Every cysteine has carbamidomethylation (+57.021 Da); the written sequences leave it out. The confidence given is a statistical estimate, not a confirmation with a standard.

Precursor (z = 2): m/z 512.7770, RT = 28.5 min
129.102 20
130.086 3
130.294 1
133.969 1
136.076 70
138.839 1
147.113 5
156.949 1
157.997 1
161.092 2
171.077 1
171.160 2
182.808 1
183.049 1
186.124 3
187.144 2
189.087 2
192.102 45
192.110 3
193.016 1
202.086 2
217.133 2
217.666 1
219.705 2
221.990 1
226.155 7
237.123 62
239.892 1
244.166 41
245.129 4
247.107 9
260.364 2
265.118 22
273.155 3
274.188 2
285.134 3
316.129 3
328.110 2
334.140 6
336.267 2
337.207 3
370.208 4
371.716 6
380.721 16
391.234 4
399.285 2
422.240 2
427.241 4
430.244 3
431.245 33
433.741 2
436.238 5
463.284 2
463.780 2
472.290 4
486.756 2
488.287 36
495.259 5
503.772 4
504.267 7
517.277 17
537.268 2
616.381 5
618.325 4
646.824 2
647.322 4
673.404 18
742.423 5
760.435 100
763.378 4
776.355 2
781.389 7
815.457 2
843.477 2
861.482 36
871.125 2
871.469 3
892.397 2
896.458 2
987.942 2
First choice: YTSGKPFPK (very strong, 99%)
Mods: none
Molecular formula: C49H73N11O13
Monoisotopic mass: 1023.5389 Da
Backbone bonds with an ion: 8 of 8
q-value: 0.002
From protein: Secreted aspartic protease 5 (SAP5, P43094)
Taxon: Candida albicans
Cleavage: one end was not made by the enzyme
Annotation:
| m/z | ion |
|---|---|
| 760.435 | y7 |
| 136.076 | imm Y |
| 237.123 | a2 |
| 244.166 | y2 |
| 861.482 | y8 |
| 488.287 | y4 |
| 431.245 | y8(2+) |
| 265.118 | b2 |
| 129.102 | y1-H2O |
| 673.404 | y6 |
| 380.721 | y7(2+) |
| 247.107 | b2-H2O |
| 226.155 | y2-H2O |
| 504.267 | prec-NH3(2+) |
| 781.389 | b7 |
| 371.716 | y7-H2O(2+) |
| 334.140 | b3-H2O |
| 147.113 | y1 |
| 616.381 | y5 |
| 742.423 | y7-H2O |
| 245.129 | internal PF |
| 763.378 | b7-H2O |
| 370.208 | internal SGKP |
| 503.772 | prec-H2O(2+) |
| 391.234 | y3 |
| 130.086 | y1-NH3 |
| 186.124 | internal GK |
| 430.244 | internal GKPF |
| 337.207 | y6(2+) |
| 273.155 | internal SGK |
| 843.477 | y8-H2O |
| 537.268 | b5 |
| 422.240 | y8-H2O(2+) |
| 189.087 | internal TS |
| 217.133 | internal PF-CO |
| 161.092 | internal TS-CO |
| 171.077 | internal TS-H2O |

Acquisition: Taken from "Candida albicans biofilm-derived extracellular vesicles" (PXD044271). Organism(s): Candida albicans. Experimental condition: strain: SC5314; material: biofilm-derived extracellular vesicles; medium: RPMI 1640 with HEPES; time: 48 h biofilm growth. The sample was digested using trypsin. The instrument was Q Exactive HF.